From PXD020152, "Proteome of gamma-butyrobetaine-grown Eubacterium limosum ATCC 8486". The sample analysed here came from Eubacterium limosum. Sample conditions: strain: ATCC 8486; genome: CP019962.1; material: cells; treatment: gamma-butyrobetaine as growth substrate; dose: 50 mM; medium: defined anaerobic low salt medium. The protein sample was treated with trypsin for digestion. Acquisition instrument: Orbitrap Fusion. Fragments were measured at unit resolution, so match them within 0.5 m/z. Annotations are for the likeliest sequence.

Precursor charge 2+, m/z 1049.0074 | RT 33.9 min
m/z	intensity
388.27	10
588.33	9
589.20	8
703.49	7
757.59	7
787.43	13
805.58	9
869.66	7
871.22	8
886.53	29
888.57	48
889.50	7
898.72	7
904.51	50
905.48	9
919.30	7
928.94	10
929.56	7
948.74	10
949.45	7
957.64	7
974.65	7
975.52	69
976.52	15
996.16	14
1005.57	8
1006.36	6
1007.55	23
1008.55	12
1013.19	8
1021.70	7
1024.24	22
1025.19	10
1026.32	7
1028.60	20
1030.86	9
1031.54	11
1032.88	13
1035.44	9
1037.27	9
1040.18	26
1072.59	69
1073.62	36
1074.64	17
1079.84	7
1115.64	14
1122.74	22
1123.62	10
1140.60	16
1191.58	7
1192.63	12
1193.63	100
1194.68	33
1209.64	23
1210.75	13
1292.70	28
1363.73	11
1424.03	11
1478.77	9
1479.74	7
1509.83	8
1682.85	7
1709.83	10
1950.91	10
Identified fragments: 388.27 -> y4 | 588.33 -> y6 +AE | 703.49 -> y7 +D | 888.57 -> y9 +GQ | 975.52 -> y10 +S | 1193.63 -> y12 +FA | 1292.70 -> y13 +V | 1363.73 -> y14 +A | 1478.77 -> y15 +D | 1682.85 -> y17 +GF | 898.72 -> y18²⁺ +L | 805.58 -> b8 | 904.51 -> b9 +V | 1122.74 -> b11 +FA | 1209.64 -> b12 +S | 1509.83 -> b15 +GQD | 1709.83 -> b17 +AE | 1950.91 -> b20 +GAI | 957.64 -> y10-H2O | 1028.60 -> y11-H2O | 787.43 -> b8-H2O | 886.53 -> b9-H2O | 1191.58 -> b12-H2O | 1040.18 -> precursor-H2O²⁺ | 905.48 -> b9 13C | 976.52 -> y10 13C | 1123.62 -> b11 13C | 1194.68 -> y12 13C | 1210.75 -> b12 13C | 1479.74 -> y15 13C
What it could be: {"AETLGFDAVFASGQDAEGAIK": "99%"}
Mods: none; Calculated monoisotopic mass: 2096.0062 Da